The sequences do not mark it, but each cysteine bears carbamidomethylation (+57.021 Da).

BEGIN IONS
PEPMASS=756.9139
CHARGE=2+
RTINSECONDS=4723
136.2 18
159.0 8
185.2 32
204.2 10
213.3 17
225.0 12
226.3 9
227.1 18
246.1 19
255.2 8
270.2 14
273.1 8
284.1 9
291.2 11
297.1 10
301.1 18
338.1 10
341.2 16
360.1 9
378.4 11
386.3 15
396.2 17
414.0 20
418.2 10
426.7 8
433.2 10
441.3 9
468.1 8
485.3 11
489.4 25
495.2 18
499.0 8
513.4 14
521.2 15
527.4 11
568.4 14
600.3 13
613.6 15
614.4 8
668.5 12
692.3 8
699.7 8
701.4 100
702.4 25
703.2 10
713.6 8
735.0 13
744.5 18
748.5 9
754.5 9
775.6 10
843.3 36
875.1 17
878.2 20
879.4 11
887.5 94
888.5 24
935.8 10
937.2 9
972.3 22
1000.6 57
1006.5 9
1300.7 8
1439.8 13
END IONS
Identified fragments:
* 489.4 = y5
* 701.4 = y7
* 887.5 = y8
* 1000.6 = y9
* 1300.7 = y13
* 213.3 = b2
* 270.2 = b3
* 513.4 = b6
* 396.2 = b5-H2O
* 495.2 = b6-H2O
* 185.2 = a2
* 386.3 = a5
* 485.3 = a6
* 159.0 = W immonium
* 702.4 = y7 iso1
* 888.5 = y8 iso1
Top hit: LVGSGVIWPDLGGSR
Estimated probability: 0.99
Molecular formula: C68H109N19O20
Calculated mass: 1511.8096 Da
Mass error: +2.4 ppm
Matched intensity: 45%
Backbone bonds with an ion: 6 of 14
Neutral mass: 1511.813 Da

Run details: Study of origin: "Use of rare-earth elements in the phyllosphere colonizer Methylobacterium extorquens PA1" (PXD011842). Organism: Methylorubrum extorquens PA1. Digestion was done with trypsin. Data were collected with HCD fragmentation on Orbitrap Fusion. Fragment m/z values are accurate only to about 0.5.